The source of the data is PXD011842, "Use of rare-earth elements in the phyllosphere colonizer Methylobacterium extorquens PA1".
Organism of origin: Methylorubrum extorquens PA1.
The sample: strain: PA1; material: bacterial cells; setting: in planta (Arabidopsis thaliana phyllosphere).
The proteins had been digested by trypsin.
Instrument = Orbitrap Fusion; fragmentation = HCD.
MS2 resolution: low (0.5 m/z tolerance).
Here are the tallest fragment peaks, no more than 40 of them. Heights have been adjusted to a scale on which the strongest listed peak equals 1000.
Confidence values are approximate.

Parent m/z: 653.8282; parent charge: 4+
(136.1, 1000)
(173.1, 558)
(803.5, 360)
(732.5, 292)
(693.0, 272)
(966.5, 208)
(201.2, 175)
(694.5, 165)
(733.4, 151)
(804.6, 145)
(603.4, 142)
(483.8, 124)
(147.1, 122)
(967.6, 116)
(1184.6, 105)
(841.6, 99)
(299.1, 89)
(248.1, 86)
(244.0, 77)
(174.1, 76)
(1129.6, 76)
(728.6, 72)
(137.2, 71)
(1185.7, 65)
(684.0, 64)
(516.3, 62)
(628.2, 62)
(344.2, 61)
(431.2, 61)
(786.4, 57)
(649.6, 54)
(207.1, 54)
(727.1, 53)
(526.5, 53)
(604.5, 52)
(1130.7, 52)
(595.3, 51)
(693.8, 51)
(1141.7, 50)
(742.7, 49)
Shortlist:
  SLDDLFVHTLQDVYYAENQITK	0.99
Modifications: none; Formula: C118H178N28O39; Calculated monoisotopic mass: 2611.2806 Da; Order not fixed by the main ion series: S1-L2, L5-L10, Q11-D12, N18-I20
Fragment matches:
136.1 → imm(Y)
173.1 → a2
803.5 → y7
732.5 → y6
693.0 → b12 2+
966.5 → y8
201.2 → b2
733.4 → y6 isotope
804.6 → y7 isotope
603.4 → y5
483.8 → y8 2+
147.1 → y1
967.6 → y8 isotope
248.1 → y2
1129.6 → y9
516.3 → a5
344.2 → y3-NH3
431.2 → b4
786.4 → y7-NH3
649.6 → prec-H2O 4+
604.5 → y5 isotope
1130.7 → y9 isotope
1141.7 → b10
742.7 → b13 2+